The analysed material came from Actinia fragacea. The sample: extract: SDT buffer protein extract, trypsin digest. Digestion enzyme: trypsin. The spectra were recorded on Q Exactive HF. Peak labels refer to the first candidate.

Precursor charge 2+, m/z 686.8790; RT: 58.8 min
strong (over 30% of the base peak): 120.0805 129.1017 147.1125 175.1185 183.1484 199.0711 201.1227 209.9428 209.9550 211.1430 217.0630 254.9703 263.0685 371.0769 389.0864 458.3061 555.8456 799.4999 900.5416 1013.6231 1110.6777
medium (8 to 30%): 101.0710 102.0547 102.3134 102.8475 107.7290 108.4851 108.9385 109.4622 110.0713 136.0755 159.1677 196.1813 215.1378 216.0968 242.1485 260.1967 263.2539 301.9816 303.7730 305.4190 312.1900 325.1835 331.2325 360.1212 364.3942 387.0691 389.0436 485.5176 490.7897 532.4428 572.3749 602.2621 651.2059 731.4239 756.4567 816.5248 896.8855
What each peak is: y_1 147.11, y_2 260.20, y_3 331.23, y_5 572.37, y_7 799.50, y_8 900.54, y_9 1013.62, y_10 1110.68, y_10(2+) 555.85, b_2 263.07, b_3 360.12, y_1-18 129.10, b_2-64 199.07, int(PLT) 312.19, immonium Q 101.07
Best candidate: M(+15.99)DPLTNIQIALK
Estimated probability: 0.99
Modified residues: oxidation on M1
Chemical formula: C60H105N15O19S
Monoisotopic mass: 1371.7432 Da
Explained intensity: 36%
Cleavages seen: 8 of 11
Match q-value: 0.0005
Order not shown by the fragments: M1-D2, N6-I7, Q8-I9